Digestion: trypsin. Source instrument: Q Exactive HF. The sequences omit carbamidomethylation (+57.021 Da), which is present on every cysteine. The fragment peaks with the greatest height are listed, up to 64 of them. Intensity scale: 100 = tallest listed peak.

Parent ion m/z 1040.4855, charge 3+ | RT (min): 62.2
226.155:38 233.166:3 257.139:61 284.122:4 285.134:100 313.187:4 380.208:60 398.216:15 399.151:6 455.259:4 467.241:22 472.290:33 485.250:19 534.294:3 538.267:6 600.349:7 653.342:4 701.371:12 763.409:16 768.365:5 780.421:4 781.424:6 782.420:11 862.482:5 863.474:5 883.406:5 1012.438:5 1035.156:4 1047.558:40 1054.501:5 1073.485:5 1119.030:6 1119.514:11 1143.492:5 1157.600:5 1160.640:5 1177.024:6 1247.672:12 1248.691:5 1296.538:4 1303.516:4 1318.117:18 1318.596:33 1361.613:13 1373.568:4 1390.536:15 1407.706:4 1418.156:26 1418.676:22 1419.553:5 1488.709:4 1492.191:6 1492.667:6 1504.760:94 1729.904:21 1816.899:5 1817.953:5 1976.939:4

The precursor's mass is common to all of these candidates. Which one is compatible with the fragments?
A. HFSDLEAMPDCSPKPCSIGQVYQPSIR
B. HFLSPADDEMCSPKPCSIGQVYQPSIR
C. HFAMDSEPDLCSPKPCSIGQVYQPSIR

B, i.e. HFLSPADDEMCSPKPCSIGQVYQPSIR. Matched fragment ions of the b and y series: 16 for A, 26 for B and 16 for C.

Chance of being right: 0.99
Fragment assignments: internal PK 226.155 | a2 257.139 | internal PAD 284.122 | b2 285.134 | internal SPK 313.187 | b3-H2O 380.208 | b3 398.216 | internal PADD 399.151 | y4-NH3 455.259 | b4-H2O 467.241 | y4 472.290 | b4 485.250 | y5 600.349 | b6 653.342 | y6 763.409 | b7 768.365 | y7 862.482 | b8 883.406 | b9 1012.438 | y9 1047.558 | y18++ 1054.501 | y19++ 1119.030 | b10 1143.492 | y10 1160.640 | y11 1247.672 | b11 1303.516 | y23++ 1318.117 | y24++ 1361.613 | b12 1390.536 | y12 1407.706 | y25++ 1418.156 | y13 1504.760 | y15 1729.904 | y17 1976.939